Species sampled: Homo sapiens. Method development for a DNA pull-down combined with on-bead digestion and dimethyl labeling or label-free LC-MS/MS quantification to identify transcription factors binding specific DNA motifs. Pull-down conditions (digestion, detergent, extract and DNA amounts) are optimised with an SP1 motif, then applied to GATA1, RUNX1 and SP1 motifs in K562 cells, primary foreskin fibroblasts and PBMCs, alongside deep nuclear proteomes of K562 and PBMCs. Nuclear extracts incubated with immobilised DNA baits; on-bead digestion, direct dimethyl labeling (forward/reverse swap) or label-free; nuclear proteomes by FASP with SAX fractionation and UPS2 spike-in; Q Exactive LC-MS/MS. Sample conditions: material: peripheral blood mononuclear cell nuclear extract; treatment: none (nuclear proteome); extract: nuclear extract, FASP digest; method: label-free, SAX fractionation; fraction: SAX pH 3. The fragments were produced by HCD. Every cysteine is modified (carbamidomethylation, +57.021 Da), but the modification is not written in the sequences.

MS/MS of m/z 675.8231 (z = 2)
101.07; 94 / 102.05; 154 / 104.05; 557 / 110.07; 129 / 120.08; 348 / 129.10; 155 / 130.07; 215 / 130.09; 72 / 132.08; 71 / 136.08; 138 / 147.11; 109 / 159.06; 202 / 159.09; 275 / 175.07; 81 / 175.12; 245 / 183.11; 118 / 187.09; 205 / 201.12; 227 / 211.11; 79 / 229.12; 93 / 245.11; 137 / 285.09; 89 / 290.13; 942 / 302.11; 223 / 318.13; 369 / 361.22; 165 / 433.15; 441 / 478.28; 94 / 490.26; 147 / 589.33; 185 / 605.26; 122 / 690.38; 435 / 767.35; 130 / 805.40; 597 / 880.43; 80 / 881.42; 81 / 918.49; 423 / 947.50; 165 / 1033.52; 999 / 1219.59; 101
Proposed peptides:
1) MWDLDTVESVR	99%
Calculated mass: 1349.6286 Da; Explained intensity: 71%; Precursor neutral mass: 1349.632 Da
Labelled peaks:
m/z 102.05: immonium E
m/z 104.05: immonium M
m/z 159.09: immonium W
m/z 175.12: y(1)
m/z 183.11: internal TV-H2O
m/z 201.12: internal TV
m/z 229.12: internal DL
m/z 290.13: a(2)
m/z 302.11: internal WD
m/z 318.13: b(2)
m/z 361.22: y(3)
m/z 433.15: b(3)
m/z 490.26: y(4)
m/z 589.33: y(5)
m/z 690.38: y(6)
m/z 805.40: y(7)
m/z 918.49: y(8)
m/z 1033.52: y(9)
m/z 1219.59: y(10)